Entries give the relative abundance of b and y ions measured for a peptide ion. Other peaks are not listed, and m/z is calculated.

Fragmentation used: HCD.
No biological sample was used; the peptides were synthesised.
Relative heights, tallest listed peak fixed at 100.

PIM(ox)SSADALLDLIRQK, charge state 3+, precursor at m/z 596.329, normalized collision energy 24
147.113 / 3 <y1>, 211.144 / 30 <b2>, 275.171 / 2 <y2>, 329.224 / 7 <y5^2>, 358.180 / 18 <b3>
386.737 / 3 <y6^2>, 431.272 / 5 <y3>, 443.279 / 7 <y7^2>, 445.212 / 2 <b4>, 499.821 / 2 <y8^2>
532.244 / 2 <b5>, 535.340 / 7 <y9^2>, 544.357 / 7 <y4>, 592.854 / 2 <y10^2>, 603.281 / 1 <b6>
628.372 / 5 <y11^2>, 657.441 / 5 <y5>, 671.888 / 6 <y12^2>, 715.404 / 35 <y13^2>, 718.308 / 5 <b7>
772.468 / 15 <y6>, 788.922 / 100 <y14^2>, 820.937 / 2 <b15^2>, 845.464 / 11 <y15^2>, 885.552 / 7 <y7>
902.429 / 8 <b9>, 998.636 / 1 <y8>, 1015.513 / 1 <b10>, 1130.540 / 4 <b11>

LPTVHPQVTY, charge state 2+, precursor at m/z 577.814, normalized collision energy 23
182.081 / 45 <y1>, 211.144 / 13 <b2>, 283.129 / 83 <y2>, 312.192 / 2 <b3>, 382.197 / 8 <y3>
387.219 / 10 <b7^2>, 411.260 / 4 <b4>, 436.753 / 36 <b8^2>, 472.745 / 2 <y8^2>, 487.277 / 100 <b9^2>
510.256 / 2 <y4>, 521.272 / 74 <y9^2>, 548.319 / 38 <b5>, 607.309 / 42 <y5>, 744.367 / 7 <y6>
773.430 / 19 <b7>, 843.436 / 7 <y7>, 872.499 / 82 <b8>, 944.484 / 29 <y8>, 973.547 / 40 <b9>
1041.536 / 26 <y9>

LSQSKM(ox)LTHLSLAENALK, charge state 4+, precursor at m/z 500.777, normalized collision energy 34
147.113 / 68 <y1>, 201.123 / 39 <b2>, 260.197 / 38 <y2>, 331.234 / 18 <y3>, 414.889 / 5 <b11^3>
445.277 / 41 <y4>, 476.262 / 6 <b13^3>, 521.771 / 36 <b9^2>, 544.309 / 4 <b5>, 548.311 / 12 <y10^2>
557.291 / 9 <b15^3>, 557.975 / 6 <y15^3>, 574.320 / 47 <y5>, 578.313 / 14 <b10^2>, 598.835 / 11 <y11^2>
600.661 / 5 <y16^3>, 621.829 / 41 <b11^2>, 629.672 / 66 <y17^3>, 645.357 / 58 <y6>, 655.377 / 12 <y12^2>
678.371 / 11 <b12^2>, 691.344 / 6 <b6>, 713.890 / 12 <b13^2>, 728.895 / 18 <y13^2>, 758.441 / 36 <y7>
778.411 / 10 <b14^2>, 792.943 / 9 <y14^2>, 835.433 / 4 <b15^2>, 836.459 / 33 <y15^2>, 845.473 / 100 <y8>
905.476 / 7 <b8>, 958.557 / 32 <y9>, 1042.535 / 6 <b9>, 1095.616 / 5 <y10>, 1155.619 / 4 <b10>

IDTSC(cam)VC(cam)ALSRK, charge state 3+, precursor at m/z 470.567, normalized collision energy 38
147.113 / 4 <y1>, 229.118 / 16 <b2>, 252.169 / 1 <y4^2>, 303.214 / 4 <y2>, 330.166 / 2 <b3>
367.703 / 5 <y6^2>, 390.246 / 22 <y3>, 417.237 / 4 <y7^2>, 497.252 / 11 <y8^2>, 503.330 / 24 <y4>
540.768 / 12 <y9^2>, 574.367 / 42 <y5>, 577.229 / 1 <b5>, 591.292 / 7 <y10^2>, 648.805 / 4 <y11^2>
734.398 / 100 <y6>, 833.466 / 40 <y7>, 993.497 / 19 <y8>, 1080.529 / 12 <y9>

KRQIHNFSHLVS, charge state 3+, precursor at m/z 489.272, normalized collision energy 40
106.050 / 9 <y1>, 205.118 / 16 <y2>, 285.203 / 3 <b2>, 318.202 / 31 <y3>, 332.206 / 22 <b5^2>
389.228 / 21 <b6^2>, 413.262 / 4 <b3>, 462.762 / 26 <b7^2>, 506.278 / 52 <b8^2>, 526.346 / 8 <b4>
574.807 / 100 <b9^2>, 631.349 / 6 <b10^2>, 663.405 / 10 <b5>, 777.448 / 7 <b6>, 924.516 / 10 <b7>
1011.548 / 15 <b8>

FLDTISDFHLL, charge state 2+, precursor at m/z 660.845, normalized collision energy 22
132.102 / 1 <y1>, 245.186 / 4 <y2>, 261.160 / 46 <b2>, 376.187 / 22 <b3>, 382.245 / 6 <y3>
422.732 / 1 <y7^2>, 477.234 / 24 <b4>, 529.313 / 9 <y4>, 530.769 / 2 <y9^2>, 538.756 / 3 <b9^2>
587.311 / 3 <y10^2>, 590.318 / 18 <b5>, 595.298 / 8 <b10^2>, 644.340 / 13 <y5>, 677.350 / 3 <b6>
731.372 / 81 <y6>, 792.377 / 3 <b7>, 844.456 / 25 <y7>, 939.446 / 1 <b8>, 945.504 / 24 <y8>
1060.531 / 100 <y9>, 1076.505 / 4 <b9>, 1173.615 / 5 <y10>

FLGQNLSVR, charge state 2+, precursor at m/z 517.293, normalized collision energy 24
175.119 / 3 <y1>, 261.160 / 29 <b2>, 274.187 / 2 <y2>, 318.181 / 3 <b3>, 358.706 / 1 <y6^2>
361.219 / 10 <y3>, 387.217 / 3 <y7^2>, 443.759 / 10 <y8^2>, 446.240 / 2 <b4>, 474.303 / 5 <y4>
560.283 / 1 <b5>, 588.346 / 14 <y5>, 673.367 / 1 <b6>, 716.405 / 6 <y6>, 760.399 / 1 <b7>
773.426 / 100 <y7>, 859.467 / 1 <b8>, 886.510 / 6 <y8>